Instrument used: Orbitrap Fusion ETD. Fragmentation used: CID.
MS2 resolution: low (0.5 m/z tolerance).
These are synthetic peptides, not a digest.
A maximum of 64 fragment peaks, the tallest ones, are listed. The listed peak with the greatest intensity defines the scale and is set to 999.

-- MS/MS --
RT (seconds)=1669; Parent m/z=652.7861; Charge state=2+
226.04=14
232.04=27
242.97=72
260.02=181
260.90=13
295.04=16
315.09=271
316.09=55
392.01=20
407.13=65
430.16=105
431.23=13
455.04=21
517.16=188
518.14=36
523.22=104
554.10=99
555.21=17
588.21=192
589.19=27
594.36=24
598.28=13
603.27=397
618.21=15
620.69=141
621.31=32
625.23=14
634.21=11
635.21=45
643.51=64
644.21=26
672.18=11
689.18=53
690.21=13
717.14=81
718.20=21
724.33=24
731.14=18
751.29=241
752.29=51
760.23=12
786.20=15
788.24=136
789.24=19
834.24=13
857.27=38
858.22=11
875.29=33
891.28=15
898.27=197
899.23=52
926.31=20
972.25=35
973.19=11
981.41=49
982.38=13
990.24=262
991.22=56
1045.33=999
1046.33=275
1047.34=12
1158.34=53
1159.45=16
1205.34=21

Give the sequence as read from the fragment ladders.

The precursor sits at m/z 652.7861 with charge 2+, so the neutral mass is 1303.558 Da.

With water plus a proton (19.018) as the starting point, the y ladder from the C-terminus reads:
y 315.09: +296.07 = unidentified residues
y 430.16: +115.07 = D
y 517.16: +87.00 = S
y 588.21: +71.05 = A
y 751.29: +163.08 = Y
y 898.27: +146.98 = a gap consistent with F, or M(+15.99)
y 1045.33: +147.06 = F
y 1205.34: +160.01 = C(+57.02)
Delta (MH+ - last y): 99.22 = V

b ions: N-terminus first, starting mass one proton (1.007):
b2 260.02: +259.01 = a gap that could be C(+57.02) + V, or K/Q + M
b3 407.13: +147.11 = F
b4 554.10: +146.97 = a gap consistent with F, or M(+15.99)
b5 717.14: +163.04 = Y
b6 788.24: +71.10 = A
b7 875.29: +87.05 = S
b8 990.24: +114.95 = D
b10 1158.34: +168.10 = a gap that could be A + P
Beyond the last b ion, up to the whole peptide (MH+, less water): 128.21 = K/Q

What the steps support is VC(cam)F[146.97 Da]YASD[168.10 Da](K/Q); they leave the rest open.

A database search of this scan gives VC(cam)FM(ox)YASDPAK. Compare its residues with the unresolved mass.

146.97 = M(ox) (calculated 147.035)
168.10 = PA (calculated 168.090)
The peptide's calculated mass is 1303.558 Da.

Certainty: 0.99
What each peak is: y9 = 1045.33, y10²⁺ = 603.27, y9 isotope = 1046.33, y3 = 315.09, b8 = 990.24, y7 = 751.29, y8 = 898.27, y6 = 588.21, y5 = 517.16, b2 = 260.02, b6 = 788.24, y4 = 430.16, y9²⁺ = 523.22, b4 = 554.10, b5 = 717.14, b2-NH3 = 242.97, b3 = 407.13, b8 isotope = 991.22, b10 = 1158.34, a5 = 689.18, y8 isotope = 899.23, y7 isotope = 752.29, b7-H2O = 857.27, y5 isotope = 518.14, b8-H2O = 972.25, b7 = 875.29, y6 isotope = 589.19, a2 = 232.04, y10 = 1205.34, b5 isotope = 718.20, b6 isotope = 789.24, b4 isotope = 555.21, b10 isotope = 1159.45, y4 isotope = 431.23, b7-H2O isotope = 858.22, b8-H2O isotope = 973.19